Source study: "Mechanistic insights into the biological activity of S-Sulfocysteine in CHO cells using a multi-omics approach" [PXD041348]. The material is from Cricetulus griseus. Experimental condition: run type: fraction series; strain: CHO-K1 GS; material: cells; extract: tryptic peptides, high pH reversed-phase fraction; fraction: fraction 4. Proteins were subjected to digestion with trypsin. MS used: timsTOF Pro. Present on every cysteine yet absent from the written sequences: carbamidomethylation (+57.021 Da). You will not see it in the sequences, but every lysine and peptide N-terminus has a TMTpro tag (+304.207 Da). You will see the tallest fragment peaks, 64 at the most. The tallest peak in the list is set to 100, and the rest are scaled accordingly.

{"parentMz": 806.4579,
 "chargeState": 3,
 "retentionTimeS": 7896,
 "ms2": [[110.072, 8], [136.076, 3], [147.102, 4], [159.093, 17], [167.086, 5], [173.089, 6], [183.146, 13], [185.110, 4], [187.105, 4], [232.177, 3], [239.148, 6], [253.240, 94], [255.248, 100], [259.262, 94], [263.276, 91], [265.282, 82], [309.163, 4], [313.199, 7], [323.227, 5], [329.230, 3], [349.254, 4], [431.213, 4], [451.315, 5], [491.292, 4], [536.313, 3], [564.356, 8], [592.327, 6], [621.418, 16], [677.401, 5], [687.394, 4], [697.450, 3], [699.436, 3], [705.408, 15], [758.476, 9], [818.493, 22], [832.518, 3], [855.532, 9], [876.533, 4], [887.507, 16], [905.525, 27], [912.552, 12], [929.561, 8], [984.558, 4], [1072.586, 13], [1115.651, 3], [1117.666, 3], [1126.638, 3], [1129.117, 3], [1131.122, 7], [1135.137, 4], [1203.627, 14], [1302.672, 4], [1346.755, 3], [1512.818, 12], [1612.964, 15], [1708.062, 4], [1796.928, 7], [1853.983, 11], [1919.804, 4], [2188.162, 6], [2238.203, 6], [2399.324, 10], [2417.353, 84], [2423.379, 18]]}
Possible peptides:
1. GETLLSPLVMCGPHGLK | 99%
Explained intensity: 30%; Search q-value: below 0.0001; Observed mass: 2416.352 Da; Residues whose order the peaks leave open: G1-T3, P7-L8
Interpreted peaks: 110.072 Imm-H, 451.315 y1+, 592.327 b3+, 621.418 y3+, 687.394 b4-H2O+, 705.408 b4+, 758.476 y4+, 818.493 b5+, 855.532 y5+, 887.507 b6-H2O+, 905.525 b6+, 912.552 y6+, 984.558 b7-H2O+, 1072.586 y7+, 1115.651 b8+, 1203.627 y8+, 1512.818 y11+, 1796.928 b14+, 1853.983 b15+, 2417.353 precursor+